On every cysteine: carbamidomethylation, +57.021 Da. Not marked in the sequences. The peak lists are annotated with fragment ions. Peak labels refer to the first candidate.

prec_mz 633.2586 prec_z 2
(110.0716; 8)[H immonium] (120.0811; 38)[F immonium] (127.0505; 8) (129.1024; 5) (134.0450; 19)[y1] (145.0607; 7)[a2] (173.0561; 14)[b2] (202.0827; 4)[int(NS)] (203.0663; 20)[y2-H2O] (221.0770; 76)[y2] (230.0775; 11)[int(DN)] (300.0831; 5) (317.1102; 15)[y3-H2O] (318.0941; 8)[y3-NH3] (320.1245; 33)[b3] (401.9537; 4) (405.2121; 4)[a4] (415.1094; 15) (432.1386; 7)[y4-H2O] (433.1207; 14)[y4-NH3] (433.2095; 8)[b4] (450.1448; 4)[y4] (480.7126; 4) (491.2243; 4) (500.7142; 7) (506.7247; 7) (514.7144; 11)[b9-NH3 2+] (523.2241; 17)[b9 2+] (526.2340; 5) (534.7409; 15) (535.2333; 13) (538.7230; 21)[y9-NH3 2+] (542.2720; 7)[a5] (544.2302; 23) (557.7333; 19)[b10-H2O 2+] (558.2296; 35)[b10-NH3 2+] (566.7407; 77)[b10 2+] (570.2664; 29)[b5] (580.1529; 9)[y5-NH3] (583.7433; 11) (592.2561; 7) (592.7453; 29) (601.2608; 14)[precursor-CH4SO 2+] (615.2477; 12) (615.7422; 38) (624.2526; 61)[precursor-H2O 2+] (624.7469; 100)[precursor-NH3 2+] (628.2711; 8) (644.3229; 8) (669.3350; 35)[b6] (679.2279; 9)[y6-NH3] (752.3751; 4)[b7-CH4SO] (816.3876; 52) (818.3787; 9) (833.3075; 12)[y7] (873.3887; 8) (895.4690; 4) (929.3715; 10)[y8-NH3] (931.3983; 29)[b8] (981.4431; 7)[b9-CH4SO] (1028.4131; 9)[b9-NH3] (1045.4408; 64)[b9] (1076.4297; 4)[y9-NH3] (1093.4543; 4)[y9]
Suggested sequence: GDFIHVM[+15.9949]DNSD
ID confidence: 0.99
Alternative assignments: none
Calculated monoisotopic mass: 1264.5030 Da; Explained intensity: 75%; Bond coverage: 9 of 10; Source protein: Growth factor receptor-bound protein 2 (GRB2, P62993); Taxon: Homo sapiens

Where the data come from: The sample was taken from Homo sapiens. Fragmentation type: HCD.